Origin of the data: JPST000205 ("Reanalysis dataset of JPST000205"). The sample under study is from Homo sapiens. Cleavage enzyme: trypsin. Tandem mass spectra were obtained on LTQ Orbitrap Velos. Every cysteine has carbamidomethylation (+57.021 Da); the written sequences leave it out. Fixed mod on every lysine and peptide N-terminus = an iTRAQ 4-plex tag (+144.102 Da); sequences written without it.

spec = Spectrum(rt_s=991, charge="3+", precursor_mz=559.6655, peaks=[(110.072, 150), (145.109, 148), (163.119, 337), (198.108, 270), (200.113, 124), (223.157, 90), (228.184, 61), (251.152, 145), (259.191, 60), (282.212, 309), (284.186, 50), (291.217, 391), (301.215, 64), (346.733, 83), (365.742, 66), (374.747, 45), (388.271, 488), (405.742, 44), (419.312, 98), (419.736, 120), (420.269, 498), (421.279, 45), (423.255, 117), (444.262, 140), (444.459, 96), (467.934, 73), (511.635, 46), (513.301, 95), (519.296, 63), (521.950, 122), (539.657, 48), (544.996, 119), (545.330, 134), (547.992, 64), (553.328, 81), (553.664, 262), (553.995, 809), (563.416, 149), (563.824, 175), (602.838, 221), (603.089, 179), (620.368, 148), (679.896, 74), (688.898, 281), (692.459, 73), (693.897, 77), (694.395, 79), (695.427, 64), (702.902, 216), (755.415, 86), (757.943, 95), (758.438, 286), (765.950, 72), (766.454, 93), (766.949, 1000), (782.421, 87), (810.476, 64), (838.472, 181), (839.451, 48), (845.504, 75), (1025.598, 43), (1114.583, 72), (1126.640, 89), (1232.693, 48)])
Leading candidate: RHLTGEFEKK [high, 99%]
Formula: C67[13C]9H125N20[15N]3O19 | Theoretical neutral mass: 1675.9735 Da | Share of listed intensity explained: 47% | Cleavages seen: 8 of 9 | Protein match: GTP-binding nuclear protein Ran (RAN, P62826) | Residues the ladder does not order: G5-E6
Explained peaks:
mz,ion
291.217,y1
563.416,y2
282.212,y2²⁺
692.459,y3
346.733,y3²⁺
420.269,y4²⁺
1025.598,y6
513.301,y6²⁺
1126.640,y7
563.824,y7²⁺
620.368,y8²⁺
688.898,y9²⁺
301.215,b1
838.472,b6
419.736,b6²⁺
1114.583,b8
693.897,b9²⁺
679.896,y9-H2O²⁺
810.476,a6
553.664,p-H2O³⁺
553.995,p-NH3³⁺
223.157,int(HL-CO)
251.152,int(HL)
110.072,imm(H)
145.109,tag ion
694.395,b9²⁺ 13C